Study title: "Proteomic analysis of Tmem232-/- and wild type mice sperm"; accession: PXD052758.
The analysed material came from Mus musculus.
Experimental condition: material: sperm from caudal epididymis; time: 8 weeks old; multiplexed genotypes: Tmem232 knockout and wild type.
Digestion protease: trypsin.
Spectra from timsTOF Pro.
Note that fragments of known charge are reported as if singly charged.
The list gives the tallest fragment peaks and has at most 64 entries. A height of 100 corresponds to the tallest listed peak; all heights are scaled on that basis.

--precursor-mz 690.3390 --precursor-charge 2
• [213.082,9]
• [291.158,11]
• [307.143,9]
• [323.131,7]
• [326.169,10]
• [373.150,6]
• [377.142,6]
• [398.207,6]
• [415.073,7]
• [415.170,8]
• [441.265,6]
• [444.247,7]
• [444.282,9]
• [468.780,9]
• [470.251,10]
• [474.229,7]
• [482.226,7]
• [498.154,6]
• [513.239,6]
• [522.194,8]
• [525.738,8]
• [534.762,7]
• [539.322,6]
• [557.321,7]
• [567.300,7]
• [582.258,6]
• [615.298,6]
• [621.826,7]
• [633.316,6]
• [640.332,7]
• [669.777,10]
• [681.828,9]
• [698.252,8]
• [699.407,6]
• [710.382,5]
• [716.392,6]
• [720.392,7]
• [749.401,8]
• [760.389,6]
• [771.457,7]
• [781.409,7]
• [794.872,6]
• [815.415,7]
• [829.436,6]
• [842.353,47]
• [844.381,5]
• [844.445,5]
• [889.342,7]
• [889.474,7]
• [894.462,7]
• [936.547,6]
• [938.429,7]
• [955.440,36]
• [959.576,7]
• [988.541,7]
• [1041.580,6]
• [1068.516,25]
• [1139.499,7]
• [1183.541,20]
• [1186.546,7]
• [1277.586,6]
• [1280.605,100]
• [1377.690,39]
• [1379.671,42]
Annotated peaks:
y7+: 842.353
y8+ +I: 955.440
y9+ +L: 1068.516
y9++: 534.762
y10+ +D: 1183.541
y11+ +P: 1280.605
b7+: 781.409
y8-NH3+: 938.429
precursor-NH3++: 681.828
precursor+: 1379.671
int. PDL: 326.169
Leading candidate: VPDLIQDSDSYK, 99%
Elemental formula: C60H94N14O23 | Precursor mass error: +1.3 ppm | Share of listed intensity explained: 43% | Source protein: SPEM family member 3 (Spem3, A0A1B0GT45) | Protein positions: 969-980 | Precursor neutral mass: 1378.663 Da | Residues whose order the peaks leave open: Q6-D7, S8-K12